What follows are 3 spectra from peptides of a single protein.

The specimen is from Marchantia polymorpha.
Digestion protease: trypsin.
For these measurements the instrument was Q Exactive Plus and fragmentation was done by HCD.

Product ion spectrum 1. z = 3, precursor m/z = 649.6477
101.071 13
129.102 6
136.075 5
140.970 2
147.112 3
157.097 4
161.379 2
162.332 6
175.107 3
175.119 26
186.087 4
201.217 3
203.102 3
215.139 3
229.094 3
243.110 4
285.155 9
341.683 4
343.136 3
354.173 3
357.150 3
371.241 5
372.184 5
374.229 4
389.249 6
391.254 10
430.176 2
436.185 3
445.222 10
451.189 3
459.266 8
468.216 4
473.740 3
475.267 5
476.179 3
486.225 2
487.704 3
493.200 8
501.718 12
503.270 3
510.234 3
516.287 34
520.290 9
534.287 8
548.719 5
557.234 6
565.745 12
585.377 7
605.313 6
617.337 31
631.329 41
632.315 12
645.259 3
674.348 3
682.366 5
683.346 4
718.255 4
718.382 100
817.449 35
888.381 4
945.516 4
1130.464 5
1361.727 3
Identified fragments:
175.119 → y1+ +R
459.266 → y4+ +GQV
516.287 → y5+ +G
617.337 → y6+ +T
718.382 → y7+ +T
817.449 → y8+ +V
945.516 → y9+ +Q
157.097 → b2+ +VG
285.155 → b3+ +Q
372.184 → b4+ +S
486.225 → b5+ +N
888.381 → b9+
1130.464 → b11+ +NQ
354.173 → b4-H2O+
468.216 → b5-H2O+
129.102 → a2+
175.107 → internal TT-CO
186.087 → internal GQ
203.102 → internal TT
229.094 → internal NN
243.110 → internal NQ
343.136 → internal NNN
357.150 → internal NNQ
101.071 → immonium Q
Peptide call: VGQSNSSNNNQVTTGGQVR (prob. 99%)

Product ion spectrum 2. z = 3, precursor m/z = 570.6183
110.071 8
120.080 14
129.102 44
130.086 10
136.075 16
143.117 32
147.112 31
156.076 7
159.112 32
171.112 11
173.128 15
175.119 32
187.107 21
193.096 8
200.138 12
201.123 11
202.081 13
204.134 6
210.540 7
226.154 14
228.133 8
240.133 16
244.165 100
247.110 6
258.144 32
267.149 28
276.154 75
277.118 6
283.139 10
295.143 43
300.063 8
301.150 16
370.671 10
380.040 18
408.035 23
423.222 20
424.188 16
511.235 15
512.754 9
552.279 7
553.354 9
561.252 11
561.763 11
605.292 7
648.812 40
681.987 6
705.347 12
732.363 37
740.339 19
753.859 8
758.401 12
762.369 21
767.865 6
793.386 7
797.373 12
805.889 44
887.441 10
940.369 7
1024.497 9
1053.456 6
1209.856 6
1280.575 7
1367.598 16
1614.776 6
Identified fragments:
147.112 → y1+ +K
244.165 → y2+ +P
758.401 → y8+
887.441 → y9+ +E
1024.497 → y10+ +H
512.754 → y10++
605.292 → y12++ +AN
648.812 → y13++ +S
705.347 → y14++ +L
762.369 → y15++ +N
805.889 → y16++ +S
187.107 → b2+ +VS
301.150 → b3+ +N
129.102 → y1-H2O+
130.086 → y1-NH3+
226.154 → y2-H2O+
753.859 → y15-NH3++
797.373 → y16-NH3++
283.139 → b3-H2O+
511.235 → b10-H2O++
159.112 → a2+
110.071 → immonium H
Peptide call: VSNLSANHESGEAGLPK (prob. 99%)

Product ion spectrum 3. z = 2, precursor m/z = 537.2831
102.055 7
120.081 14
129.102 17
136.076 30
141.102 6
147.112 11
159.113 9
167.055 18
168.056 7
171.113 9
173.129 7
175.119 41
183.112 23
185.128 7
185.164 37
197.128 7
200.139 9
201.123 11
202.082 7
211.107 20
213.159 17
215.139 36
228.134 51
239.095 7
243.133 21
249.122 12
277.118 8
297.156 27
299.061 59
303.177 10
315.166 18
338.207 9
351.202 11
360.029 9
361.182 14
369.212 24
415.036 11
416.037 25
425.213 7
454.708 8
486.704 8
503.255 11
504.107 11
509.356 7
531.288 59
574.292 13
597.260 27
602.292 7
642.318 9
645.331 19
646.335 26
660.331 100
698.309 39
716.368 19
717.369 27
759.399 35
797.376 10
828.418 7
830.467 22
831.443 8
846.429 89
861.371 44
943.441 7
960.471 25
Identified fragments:
175.119 → y1+ +R
361.182 → y3+ +GE
531.288 → y5+ +GL
660.331 → y6+ +E
759.399 → y7+ +V
846.429 → y8+ +S
960.471 → y9+ +N
228.134 → b2+ +LN
315.166 → b3+ +S
642.318 → y6-H2O+
828.418 → y8-H2O+
943.441 → y9-NH3+
211.107 → b2-NH3+
297.156 → b3-H2O+
200.139 → a2+
102.055 → immonium E
Peptide call: LNSVEGLGER (prob. 99%)

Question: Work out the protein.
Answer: EDR1/CTR1/ARMC3-like peptidase-like domain-containing protein (AXG93_1865s1260, A0A176WG91).

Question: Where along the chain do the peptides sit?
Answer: VGQSNSSNNNQVTTGGQVR (87-105), VSNLSANHESGEAGLPK (279-295), LNSVEGLGER (641-650).

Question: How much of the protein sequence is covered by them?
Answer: 46/917 residues (5%).